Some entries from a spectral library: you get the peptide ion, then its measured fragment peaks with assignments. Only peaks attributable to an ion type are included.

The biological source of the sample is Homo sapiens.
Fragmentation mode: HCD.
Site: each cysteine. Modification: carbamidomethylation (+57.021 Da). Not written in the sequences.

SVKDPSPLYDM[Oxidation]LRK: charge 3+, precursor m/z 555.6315
129.103,999 y1-H2O+; 130.087,229 y1-NH3+; 136.076,549 Y immonium;
147.113,334 y1+; 159.114,805 a2+; 187.108,138 b2+;
356.189,92 b7++; 421.217,76 y6++; 428.216,73 internal-KDPS;
430.230,243 b4+; 493.595,337 y12+++; 494.288,229 y8-CH4SO++;
526.289,462 y8++; 569.805,87 y9++; 586.327,83 y10-CH4SO++;
596.310,307 b6-H2O+; 614.312,380 b6+; 618.327,555 y10++;
675.843,188 y11++; 676.343,239 y11++ isotope; 678.363,267 y5+;
707.891,150 y12-CH4SO++; 739.887,362 y12++; 777.425,279 y6-CH4SO+;
824.448,204 b8+; 841.427,503 y6+; 954.508,153 y7+;
1051.563,201 y8+
Confidence: very strong

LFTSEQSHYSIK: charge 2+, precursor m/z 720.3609
120.081,760 F immonium; 130.086,92 y1-NH3+; 147.113,88 y1+;
233.164,999 a2+; 260.198,89 y2+; 261.159,461 b2+;
347.229,137 y3+; 539.755,152 y9++; 581.287,125 y10-H2O++;
590.289,187 y10++; 590.786,217 y10++ isotope; 647.351,142 y5+;
654.813,168 y11-H2O++; 663.821,143 y11++; 734.385,230 y6+;
1078.511,551 y9+; 1179.564,818 y10+
Confidence: very strong

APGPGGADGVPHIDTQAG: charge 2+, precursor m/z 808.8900
141.103,296 a2+; 155.082,148 internal-PG; 169.098,178 b2+;
226.120,76 b3+; 230.115,182 internal-TQ; 235.120,166 internal-PH;
398.171,80 internal-PGGAD; 416.179,170 internal-DTQA; 437.215,189 b6+;
463.233,188 internal-PHID; 507.247,392 b12++; 563.787,74 b13++;
621.304,362 b14++; 623.285,263 b8+; 671.821,186 b15++;
692.339,245 internal-PHIDTQ; 696.334,140 y15++; 724.842,137 y16++;
725.345,177 y16++ isotope; 726.844,161 b16-H2O++; 727.352,266 b16-NH3++;
735.857,522 b16++; 741.354,138 y7+; 761.363,158 b10-H2O+;
771.376,242 b17++; 771.878,393 b17++ isotope; 773.375,336 y17++;
779.370,782 b10+; 838.409,999 y8+; 1013.481,210 b12+;
1126.564,168 b13+; 1241.595,79 b14+; 1448.677,172 y16+;
1449.688,191 y16+ isotope
Confidence: very strong

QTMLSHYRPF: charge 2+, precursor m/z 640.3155
110.071,39 H immonium; 120.081,27 F immonium; 202.118,41 a2+;
212.102,136 b2-H2O+; 213.086,24 b2-NH3+; 230.113,128 b2+;
263.138,188 y2+; 320.170,22 internal-YR; 343.143,81 b3-H2O+;
344.124,76 b3-NH3+; 360.184,101 y5++; 361.153,61 b3+;
403.700,94 y6++; 419.240,108 y3+; 456.228,42 b4-H2O+;
460.243,64 y7++; 500.244,49 b8-H2O++; 500.739,106 b8-NH3++;
525.765,69 y8++; 557.776,30 b9++; 567.281,20 y9-H2O++;
576.286,72 y9++; 582.302,289 y4+; 631.310,607 precursor-H2O++;
631.805,999 precursor-NH3++; 680.317,26 b6-H2O+; 681.301,41 b6-NH3+;
719.361,266 y5+; 788.381,31 y6-H2O+; 806.392,521 y6+;
844.365,22 b7-NH3+; 861.397,18 b7+; 919.475,254 y7+;
1000.472,65 b8-NH3+; 1017.482,30 b8+; 1050.516,248 y8+;
1151.567,41 y9+
Confidence: very strong